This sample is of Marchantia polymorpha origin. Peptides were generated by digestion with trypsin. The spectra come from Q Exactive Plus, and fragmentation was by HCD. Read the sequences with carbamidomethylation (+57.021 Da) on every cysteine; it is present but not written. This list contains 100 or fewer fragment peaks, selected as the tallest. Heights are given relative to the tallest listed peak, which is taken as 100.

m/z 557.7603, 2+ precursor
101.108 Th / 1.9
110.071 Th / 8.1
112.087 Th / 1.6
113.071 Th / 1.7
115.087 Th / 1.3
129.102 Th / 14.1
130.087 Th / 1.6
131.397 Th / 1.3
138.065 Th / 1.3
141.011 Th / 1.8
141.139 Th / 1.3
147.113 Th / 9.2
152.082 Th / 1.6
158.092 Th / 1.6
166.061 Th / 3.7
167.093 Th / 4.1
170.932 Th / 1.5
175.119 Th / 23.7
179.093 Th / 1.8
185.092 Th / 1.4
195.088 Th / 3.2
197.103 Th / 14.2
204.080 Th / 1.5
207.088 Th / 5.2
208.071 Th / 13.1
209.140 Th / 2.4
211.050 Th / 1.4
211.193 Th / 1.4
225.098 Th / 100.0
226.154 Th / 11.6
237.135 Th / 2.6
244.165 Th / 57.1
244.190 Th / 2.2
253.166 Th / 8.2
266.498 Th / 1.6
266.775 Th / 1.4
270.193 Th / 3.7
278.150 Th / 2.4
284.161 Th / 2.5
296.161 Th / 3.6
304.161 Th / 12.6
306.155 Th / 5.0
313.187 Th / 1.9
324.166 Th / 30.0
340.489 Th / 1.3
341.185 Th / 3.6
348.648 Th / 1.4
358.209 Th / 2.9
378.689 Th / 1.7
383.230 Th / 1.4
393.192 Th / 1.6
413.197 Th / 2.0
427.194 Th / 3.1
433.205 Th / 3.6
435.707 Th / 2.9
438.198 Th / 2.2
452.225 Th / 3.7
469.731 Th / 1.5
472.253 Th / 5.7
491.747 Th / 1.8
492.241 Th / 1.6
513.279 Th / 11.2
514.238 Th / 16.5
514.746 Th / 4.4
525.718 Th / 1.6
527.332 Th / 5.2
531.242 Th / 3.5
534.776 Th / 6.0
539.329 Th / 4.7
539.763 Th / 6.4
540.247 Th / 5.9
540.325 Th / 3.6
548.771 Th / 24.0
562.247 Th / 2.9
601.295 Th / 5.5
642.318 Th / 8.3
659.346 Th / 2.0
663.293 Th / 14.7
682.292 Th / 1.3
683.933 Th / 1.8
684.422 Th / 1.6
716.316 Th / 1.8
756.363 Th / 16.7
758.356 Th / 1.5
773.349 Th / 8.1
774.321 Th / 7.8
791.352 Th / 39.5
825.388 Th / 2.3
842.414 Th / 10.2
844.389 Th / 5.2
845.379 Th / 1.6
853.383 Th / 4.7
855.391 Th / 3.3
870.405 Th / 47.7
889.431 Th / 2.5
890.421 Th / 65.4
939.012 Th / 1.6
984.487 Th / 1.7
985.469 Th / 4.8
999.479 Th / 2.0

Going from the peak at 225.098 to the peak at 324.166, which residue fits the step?
Taking the difference yields 99.068, in agreement with valine (V), residue mass 99.068.

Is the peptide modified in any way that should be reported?
Yes - deamidation on Q7.

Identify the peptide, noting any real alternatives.
SHVQTEQ[Deamidated]ER
Confidence in the match: near certain, 99%
Close rivals: none close

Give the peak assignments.
b2 = 225.098 | y7 = 890.421 | y6 = 791.352 | b3 = 324.166 | y1 = 175.119 | y8++ = 514.238 | y5 = 663.293 | a2 = 197.103 | y2 = 304.161 | y6-H2O = 773.349 | immonium H = 110.071 | y6-NH3 = 774.321 | b2-H2O = 207.088 | b3-H2O = 306.155 | b4 = 452.225 | y3 = 433.205 | y4 = 562.247 | int HV = 237.135 | int HV-CO = 209.140 | y1-NH3 = 158.092 | immonium R-NH3 = 112.087

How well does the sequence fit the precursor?
The theoretical m/z is 557.7598, which gives an error of +0.9 ppm.

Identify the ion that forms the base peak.
The ion at m/z 225.098 is b2, corresponding to the first 2 residues (SH), charge 1+.

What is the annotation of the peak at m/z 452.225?
Ion b4 is the peak at m/z 452.225: the first 4 residues (SHVQ), charge 1+.

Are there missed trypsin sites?
No.